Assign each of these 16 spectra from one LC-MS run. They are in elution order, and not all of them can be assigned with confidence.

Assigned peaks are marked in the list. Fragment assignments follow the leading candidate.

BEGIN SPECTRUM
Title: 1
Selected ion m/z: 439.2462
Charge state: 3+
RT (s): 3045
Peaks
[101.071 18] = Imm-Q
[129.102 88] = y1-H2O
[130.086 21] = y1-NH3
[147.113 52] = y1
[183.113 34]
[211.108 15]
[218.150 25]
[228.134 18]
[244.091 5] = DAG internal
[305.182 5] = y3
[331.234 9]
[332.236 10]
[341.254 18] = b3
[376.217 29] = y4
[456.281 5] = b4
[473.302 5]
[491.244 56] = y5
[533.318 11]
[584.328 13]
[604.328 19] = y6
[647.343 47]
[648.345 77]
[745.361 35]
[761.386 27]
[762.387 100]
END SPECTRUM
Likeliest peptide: KVIDQQLDAGTK 99%
Share of listed intensity explained: 43%
Organism: Pseudomonas putida
Measured neutral mass: 1314.717 Da

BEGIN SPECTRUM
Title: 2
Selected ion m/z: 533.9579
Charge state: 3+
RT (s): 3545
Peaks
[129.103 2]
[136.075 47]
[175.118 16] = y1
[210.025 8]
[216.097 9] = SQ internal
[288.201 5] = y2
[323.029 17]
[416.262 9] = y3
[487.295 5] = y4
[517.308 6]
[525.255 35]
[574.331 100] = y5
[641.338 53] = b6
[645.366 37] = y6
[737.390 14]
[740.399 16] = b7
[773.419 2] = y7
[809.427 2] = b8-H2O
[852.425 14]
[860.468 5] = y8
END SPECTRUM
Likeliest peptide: VRQAGEVSQASAQLR 99%
Share of listed intensity explained: 64%
Organism: Pseudomonas putida
Measured neutral mass: 1598.852 Da

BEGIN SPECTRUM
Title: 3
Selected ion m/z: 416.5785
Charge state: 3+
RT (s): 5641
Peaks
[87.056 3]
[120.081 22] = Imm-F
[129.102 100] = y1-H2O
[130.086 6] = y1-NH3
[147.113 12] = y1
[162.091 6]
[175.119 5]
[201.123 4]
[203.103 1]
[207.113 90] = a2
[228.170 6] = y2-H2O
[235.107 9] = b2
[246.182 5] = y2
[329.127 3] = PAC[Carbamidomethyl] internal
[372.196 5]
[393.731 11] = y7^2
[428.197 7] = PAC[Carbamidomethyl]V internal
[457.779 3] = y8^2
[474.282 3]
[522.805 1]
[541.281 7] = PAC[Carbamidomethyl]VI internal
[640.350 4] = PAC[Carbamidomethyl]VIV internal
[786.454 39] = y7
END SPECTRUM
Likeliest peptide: SFVKPAC[Carbamidomethyl]VIVK 99%
Share of listed intensity explained: 92%
Organism: Pseudomonas putida
Measured neutral mass: 1246.714 Da

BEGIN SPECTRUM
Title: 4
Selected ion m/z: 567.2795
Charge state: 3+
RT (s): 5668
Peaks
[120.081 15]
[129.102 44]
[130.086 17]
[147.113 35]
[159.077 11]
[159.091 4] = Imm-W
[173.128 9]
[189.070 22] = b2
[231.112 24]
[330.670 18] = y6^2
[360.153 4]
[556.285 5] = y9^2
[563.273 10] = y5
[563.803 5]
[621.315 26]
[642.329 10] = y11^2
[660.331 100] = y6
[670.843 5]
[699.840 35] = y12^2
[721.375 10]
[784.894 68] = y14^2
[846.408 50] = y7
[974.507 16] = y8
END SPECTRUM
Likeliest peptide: MGLDATHKWPGETTR 99%
Share of listed intensity explained: 62%
Organism: Pseudomonas putida
Measured neutral mass: 1698.817 Da

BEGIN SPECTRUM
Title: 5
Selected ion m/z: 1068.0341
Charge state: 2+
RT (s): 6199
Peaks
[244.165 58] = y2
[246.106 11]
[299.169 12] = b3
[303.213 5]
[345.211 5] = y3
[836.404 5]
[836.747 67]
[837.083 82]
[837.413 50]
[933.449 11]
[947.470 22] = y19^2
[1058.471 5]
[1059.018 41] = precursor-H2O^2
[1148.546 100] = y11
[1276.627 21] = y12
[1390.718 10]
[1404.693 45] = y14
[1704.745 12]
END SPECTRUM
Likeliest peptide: LQGMSTLGAKPVASGC[Carbamidomethyl]TMTPK 90%
Share of listed intensity explained: 54%
Organism: Pseudomonas putida
Measured neutral mass: 2134.054 Da

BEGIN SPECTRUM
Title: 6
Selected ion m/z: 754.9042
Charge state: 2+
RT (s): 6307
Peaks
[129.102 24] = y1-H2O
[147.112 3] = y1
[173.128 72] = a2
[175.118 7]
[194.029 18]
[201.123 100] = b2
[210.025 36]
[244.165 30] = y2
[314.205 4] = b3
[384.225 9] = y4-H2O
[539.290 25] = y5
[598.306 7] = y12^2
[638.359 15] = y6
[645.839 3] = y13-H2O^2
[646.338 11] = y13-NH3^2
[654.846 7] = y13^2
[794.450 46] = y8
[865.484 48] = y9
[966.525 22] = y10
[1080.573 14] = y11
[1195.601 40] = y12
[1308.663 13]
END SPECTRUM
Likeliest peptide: SLLDNTAGVVHGTPK 99%
Share of listed intensity explained: 87%
Organism: Pseudomonas putida
Measured neutral mass: 1507.794 Da

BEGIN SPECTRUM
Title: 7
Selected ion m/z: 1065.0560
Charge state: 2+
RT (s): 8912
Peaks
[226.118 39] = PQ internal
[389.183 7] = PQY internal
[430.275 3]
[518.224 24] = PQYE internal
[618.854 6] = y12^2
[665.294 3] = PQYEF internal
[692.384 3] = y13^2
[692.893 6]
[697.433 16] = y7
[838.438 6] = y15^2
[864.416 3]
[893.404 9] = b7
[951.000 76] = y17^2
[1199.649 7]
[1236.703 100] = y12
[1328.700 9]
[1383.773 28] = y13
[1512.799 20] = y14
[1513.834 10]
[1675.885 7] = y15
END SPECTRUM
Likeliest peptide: DLPQYEFPEANKPIVAAAR 90%
Share of listed intensity explained: 90%
Organism: Pseudomonas putida
Measured neutral mass: 2128.097 Da

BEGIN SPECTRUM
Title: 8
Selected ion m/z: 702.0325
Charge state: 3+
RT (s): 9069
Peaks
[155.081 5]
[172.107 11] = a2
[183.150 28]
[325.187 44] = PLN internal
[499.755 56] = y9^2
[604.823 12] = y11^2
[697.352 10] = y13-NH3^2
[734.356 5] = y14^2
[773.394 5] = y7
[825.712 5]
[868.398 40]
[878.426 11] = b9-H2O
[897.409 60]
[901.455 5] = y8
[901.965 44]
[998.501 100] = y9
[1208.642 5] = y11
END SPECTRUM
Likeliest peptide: QAPLNIGSDPIPQHVEGFGK 90%
Share of listed intensity explained: 59%
Organism: Pseudomonas putida
Measured neutral mass: 2103.076 Da

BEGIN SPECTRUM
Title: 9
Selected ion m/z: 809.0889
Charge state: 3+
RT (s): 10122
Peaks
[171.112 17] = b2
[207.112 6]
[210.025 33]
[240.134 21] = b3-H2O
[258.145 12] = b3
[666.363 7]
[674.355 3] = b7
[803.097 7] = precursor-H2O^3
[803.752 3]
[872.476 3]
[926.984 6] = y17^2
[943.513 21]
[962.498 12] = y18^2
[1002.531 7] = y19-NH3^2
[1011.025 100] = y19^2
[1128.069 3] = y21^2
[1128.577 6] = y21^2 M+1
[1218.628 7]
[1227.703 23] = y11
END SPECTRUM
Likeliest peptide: VASFPATSANDHPVYGDVIVLPR 90%
Share of listed intensity explained: 73%
Organism: Pseudomonas putida
Measured neutral mass: 2424.245 Da

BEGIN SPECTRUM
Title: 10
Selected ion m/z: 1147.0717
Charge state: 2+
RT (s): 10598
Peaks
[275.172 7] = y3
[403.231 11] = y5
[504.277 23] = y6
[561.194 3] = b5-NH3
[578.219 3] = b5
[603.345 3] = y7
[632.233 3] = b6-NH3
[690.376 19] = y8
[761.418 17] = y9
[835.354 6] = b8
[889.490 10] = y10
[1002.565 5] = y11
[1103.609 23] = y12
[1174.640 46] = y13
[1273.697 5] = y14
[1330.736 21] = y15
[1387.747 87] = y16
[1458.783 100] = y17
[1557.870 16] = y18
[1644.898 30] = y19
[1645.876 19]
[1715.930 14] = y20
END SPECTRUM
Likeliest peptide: GNYNEASVAGGVATLQASVTGAAGK 99%
Share of listed intensity explained: 96%
Organism: Pseudomonas putida
Measured neutral mass: 2292.129 Da

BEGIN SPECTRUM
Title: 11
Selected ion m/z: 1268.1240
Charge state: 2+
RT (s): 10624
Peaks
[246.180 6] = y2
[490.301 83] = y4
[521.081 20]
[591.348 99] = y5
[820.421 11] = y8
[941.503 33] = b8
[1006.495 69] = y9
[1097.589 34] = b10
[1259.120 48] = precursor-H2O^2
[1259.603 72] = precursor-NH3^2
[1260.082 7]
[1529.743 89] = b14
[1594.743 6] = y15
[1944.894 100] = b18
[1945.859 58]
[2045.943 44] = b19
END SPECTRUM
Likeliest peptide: IRNELSVEGVTSEDWGGDTPFVK 90%
Share of listed intensity explained: 89%
Organism: Pseudomonas putida
Measured neutral mass: 2534.233 Da

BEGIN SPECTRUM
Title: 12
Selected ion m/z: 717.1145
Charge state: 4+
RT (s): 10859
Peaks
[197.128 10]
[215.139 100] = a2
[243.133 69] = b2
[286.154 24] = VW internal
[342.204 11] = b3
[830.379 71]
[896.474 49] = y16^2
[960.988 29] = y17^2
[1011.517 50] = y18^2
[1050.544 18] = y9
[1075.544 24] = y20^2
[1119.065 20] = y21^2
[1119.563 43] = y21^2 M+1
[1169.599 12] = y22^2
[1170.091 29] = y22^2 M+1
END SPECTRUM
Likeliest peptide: EIVWTSGATESDNLALKGVAHFYQTK 45%; alternatively EIVWTSGATESDNLAIKGVAHFYQTK 45%
Measured neutral mass: 2864.429 Da

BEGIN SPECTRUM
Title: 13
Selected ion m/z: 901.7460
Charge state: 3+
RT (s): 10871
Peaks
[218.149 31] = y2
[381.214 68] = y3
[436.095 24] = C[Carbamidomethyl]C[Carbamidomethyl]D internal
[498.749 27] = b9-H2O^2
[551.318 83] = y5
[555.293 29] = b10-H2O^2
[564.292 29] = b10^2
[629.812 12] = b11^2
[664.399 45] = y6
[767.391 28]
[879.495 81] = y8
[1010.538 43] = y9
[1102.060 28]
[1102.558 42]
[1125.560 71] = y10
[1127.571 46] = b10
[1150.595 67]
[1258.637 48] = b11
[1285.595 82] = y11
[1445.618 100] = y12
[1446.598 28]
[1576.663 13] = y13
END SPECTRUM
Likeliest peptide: GLDKTHNFTLMC[Carbamidomethyl]C[Carbamidomethyl]DMSQLGLYAK 90%
Share of listed intensity explained: 81%
Organism: Pseudomonas putida
Measured neutral mass: 2702.216 Da

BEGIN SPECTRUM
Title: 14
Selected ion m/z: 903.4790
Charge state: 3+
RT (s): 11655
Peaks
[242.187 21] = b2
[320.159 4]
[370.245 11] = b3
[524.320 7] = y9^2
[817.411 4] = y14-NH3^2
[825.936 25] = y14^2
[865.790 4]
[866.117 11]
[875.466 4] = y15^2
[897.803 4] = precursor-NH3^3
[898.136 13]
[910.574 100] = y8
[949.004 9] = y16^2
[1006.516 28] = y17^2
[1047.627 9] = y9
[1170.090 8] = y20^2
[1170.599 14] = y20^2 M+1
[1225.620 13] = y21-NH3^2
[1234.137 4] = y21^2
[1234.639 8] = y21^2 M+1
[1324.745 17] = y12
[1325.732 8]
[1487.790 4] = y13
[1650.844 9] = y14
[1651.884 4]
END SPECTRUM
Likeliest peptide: LKQNNVDFVYYGGYHPELGLILR 90%
Share of listed intensity explained: 87%
Organism: Pseudomonas putida
Measured neutral mass: 2707.415 Da

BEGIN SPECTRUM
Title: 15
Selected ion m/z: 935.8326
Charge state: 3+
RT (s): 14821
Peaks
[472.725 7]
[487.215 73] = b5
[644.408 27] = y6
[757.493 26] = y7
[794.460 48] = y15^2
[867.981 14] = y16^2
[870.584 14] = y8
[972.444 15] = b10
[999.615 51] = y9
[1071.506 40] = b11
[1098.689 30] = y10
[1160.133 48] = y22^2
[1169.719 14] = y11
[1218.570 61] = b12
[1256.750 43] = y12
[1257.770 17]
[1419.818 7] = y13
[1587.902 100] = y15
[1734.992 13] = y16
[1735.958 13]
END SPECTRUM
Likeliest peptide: ADGKDPSGPFVFPAYSAVELIAQGIKK 90%
Share of listed intensity explained: 94%
Organism: Pseudomonas putida
Measured neutral mass: 2804.476 Da

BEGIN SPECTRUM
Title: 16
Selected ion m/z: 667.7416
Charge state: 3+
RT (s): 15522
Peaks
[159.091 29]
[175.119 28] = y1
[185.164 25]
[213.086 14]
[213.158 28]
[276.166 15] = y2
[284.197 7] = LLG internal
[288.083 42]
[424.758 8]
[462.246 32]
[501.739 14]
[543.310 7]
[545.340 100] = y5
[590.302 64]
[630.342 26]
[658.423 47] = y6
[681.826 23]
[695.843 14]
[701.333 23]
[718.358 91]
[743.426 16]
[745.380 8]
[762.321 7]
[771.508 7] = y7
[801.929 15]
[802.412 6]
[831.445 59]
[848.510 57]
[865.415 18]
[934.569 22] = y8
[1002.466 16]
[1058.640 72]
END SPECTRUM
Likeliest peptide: IKVITENGIVYLLGLVTR 90%
Share of listed intensity explained: 24%
Organism: Pseudomonas putida
Measured neutral mass: 2000.203 Da

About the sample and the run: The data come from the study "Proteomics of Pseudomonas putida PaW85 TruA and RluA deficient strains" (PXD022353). The analysed material came from Pseudomonas putida KT2440. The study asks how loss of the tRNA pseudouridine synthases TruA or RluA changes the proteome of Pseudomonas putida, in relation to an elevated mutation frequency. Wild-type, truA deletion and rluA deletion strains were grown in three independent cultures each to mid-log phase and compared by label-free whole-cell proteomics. Protein digestion was performed with trypsin. Source instrument: LTQ Orbitrap XL.